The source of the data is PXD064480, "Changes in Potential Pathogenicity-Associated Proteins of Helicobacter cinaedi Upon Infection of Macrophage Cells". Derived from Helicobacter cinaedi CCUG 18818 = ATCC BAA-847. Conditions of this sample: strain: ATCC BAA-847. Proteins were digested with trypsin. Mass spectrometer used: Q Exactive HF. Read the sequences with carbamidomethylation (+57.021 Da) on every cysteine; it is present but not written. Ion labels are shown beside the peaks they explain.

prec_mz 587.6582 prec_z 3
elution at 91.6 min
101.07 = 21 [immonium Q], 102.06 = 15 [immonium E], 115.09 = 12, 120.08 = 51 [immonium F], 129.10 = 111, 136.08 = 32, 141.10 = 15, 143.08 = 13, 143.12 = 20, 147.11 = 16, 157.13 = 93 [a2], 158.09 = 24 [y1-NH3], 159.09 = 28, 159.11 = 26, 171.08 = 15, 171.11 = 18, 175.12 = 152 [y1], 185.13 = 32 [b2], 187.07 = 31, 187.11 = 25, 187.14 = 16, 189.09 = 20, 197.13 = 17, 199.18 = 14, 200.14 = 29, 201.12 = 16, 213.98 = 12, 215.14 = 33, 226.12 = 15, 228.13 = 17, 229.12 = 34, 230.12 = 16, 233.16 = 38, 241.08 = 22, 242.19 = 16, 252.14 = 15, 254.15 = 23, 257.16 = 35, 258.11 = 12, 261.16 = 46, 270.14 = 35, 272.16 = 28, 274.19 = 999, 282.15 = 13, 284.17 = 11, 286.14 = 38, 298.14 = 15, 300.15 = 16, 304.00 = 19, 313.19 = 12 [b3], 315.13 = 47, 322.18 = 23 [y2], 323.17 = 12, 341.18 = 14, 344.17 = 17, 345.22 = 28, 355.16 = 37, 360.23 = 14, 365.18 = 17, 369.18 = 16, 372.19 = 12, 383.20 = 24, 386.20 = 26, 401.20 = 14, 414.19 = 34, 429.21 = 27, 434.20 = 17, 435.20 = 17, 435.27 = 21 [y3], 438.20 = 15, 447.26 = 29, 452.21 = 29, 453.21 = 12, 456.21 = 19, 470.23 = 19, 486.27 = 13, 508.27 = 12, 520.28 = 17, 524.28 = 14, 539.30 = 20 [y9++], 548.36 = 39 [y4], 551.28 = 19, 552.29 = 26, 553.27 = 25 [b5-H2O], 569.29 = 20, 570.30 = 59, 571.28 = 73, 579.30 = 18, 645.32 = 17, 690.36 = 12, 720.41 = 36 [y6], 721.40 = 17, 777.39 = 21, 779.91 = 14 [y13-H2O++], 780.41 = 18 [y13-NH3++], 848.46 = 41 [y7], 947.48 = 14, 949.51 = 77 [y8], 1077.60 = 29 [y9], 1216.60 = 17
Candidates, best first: {"ALQEELKTQGDILFR": "99%"}
Molecular formula: C78H129N21O25; Calculated monoisotopic mass: 1759.9468 Da; Precursor error: +3.4 ppm; Explained intensity: 21%; Cleavages seen: 10 of 14; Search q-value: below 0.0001; Residues whose order the peaks leave open: A1-L2, E4-L6, G10-D11